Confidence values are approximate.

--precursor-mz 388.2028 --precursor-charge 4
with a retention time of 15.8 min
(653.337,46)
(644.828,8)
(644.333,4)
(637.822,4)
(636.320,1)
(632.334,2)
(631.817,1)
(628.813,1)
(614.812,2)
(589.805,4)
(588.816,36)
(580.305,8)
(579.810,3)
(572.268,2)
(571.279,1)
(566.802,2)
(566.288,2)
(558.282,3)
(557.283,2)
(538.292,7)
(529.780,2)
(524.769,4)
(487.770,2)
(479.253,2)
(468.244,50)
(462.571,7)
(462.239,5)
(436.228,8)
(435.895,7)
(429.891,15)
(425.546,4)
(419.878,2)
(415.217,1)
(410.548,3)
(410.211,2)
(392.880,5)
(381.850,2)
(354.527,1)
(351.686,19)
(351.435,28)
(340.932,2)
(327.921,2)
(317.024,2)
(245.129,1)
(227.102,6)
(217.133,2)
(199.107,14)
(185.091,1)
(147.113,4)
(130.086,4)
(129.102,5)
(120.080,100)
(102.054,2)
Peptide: FPETTGC(cam)RRGQIK
How sure: high
Mods: carbamidomethylation on C7 | Formula: C65H108N22O20S | Precursor mass error: -0.6 ppm | Intensity explained: 82% | Cleavages seen: 6 of 12 | Protein: Aspartyl/asparaginyl beta-hydroxylase (ASPH, Q12797) | Protein positions: 654-666 | Organism: Homo sapiens | Observed mass: 1548.782 Da | Stretches of unproven order: G6-I12
Peak identities: Imm-E 102.054; Imm-F 120.080; y1-H2O 129.102; y1-NH3 130.086; y1 147.113; int PE-CO 199.107; a2 217.133; int PE 227.102; b2 245.129; y12(4+) 351.435; y12(4+) isotope 351.686; y10(3+) 392.880; y11(3+) 435.895; y11(3+) isotope 436.228; y12(3+) 468.244; y8-NH3(2+) 479.253; y8(2+) 487.770; y9-NH3(2+) 529.780; y9(2+) 538.292; y10-H2O(2+) 579.810; y10-NH3(2+) 580.305; y10(2+) 588.816; y11-H2O(2+) 644.333; y11-NH3(2+) 644.828; y11(2+) 653.337

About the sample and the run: In terms of species, the sample is from Homo sapiens. Proteolytic enzyme: trypsin. Fragmentation used: HCD.